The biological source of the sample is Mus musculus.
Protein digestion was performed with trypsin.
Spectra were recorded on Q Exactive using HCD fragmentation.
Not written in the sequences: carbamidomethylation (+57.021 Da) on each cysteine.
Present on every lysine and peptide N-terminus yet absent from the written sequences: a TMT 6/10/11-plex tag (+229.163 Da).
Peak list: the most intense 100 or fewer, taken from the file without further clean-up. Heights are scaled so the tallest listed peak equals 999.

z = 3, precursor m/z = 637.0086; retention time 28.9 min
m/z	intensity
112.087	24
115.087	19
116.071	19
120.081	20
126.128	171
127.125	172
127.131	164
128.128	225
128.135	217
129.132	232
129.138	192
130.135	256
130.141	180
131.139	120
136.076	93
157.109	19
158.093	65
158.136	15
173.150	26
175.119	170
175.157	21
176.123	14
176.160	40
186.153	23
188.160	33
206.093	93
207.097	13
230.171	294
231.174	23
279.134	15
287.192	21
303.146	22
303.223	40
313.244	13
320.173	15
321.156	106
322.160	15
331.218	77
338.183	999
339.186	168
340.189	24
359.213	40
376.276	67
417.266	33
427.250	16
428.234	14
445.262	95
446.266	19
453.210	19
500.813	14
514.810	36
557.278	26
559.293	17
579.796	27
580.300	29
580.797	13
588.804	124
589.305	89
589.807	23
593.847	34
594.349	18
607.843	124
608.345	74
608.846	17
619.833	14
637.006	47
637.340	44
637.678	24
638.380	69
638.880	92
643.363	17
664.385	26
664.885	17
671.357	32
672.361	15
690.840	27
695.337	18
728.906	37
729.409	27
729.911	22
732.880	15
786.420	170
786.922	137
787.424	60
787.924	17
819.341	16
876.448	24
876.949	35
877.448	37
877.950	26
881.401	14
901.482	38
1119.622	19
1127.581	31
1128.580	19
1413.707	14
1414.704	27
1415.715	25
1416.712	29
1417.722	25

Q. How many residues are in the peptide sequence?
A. It contains 12 residues.

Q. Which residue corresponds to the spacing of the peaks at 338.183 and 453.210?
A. Subtraction gives 115.027, which matches the residue mass of aspartate (D) (115.027).

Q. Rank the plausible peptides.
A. TNPEKGEIEDYR
Match confidence: 99%

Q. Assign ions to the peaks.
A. 112.087 immonium R-NH3, 126.128 reporter, 127.125 reporter, 127.131 reporter, 128.128 reporter, 128.135 reporter, 129.132 reporter, 129.138 reporter, 130.135 reporter, 130.141 reporter, 131.139 reporter, 136.076 immonium Y, 157.109 y1-H2O+, 158.093 y1-NH3+, 175.119 y1+, 176.123 y1+ iso1, 230.171 whole tag, 231.174 whole tag iso1, 303.223 a1+, 320.173 y2-H2O+, 321.156 y2-NH3+, 322.160 y2-NH3+ iso1, 331.218 b1+, 338.183 y2+, 339.186 y2+ iso1, 340.189 y2+ iso2, 417.266 a2+, 427.250 b2-H2O+, 428.234 b2-NH3+, 445.262 b2+, 446.266 b2+ iso1, 453.210 y3+, 514.810 b5++, 607.843 b7++, 608.345 b7++ iso1, 608.846 b7++ iso2, 619.833 y8++, 637.006 p+++, 637.340 p+++ iso1, 637.678 p+++ iso2, 643.363 a4+, 664.385 b8++, 664.885 b8++ iso1, 671.357 b4+, 672.361 b4+ iso1, 695.337 y5+, 728.906 b9++, 729.409 b9++ iso1, 729.911 b9++ iso2, 732.880 y10++, 786.420 b10++, 786.922 b10++ iso1, 787.424 b10++ iso2, 787.924 b10++ iso3, 881.401 y7+

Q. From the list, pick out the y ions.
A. y1, y2, y3, y5, y7, y8 and y10.

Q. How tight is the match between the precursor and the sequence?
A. The expected m/z is 637.0071, making the error +2.4 ppm.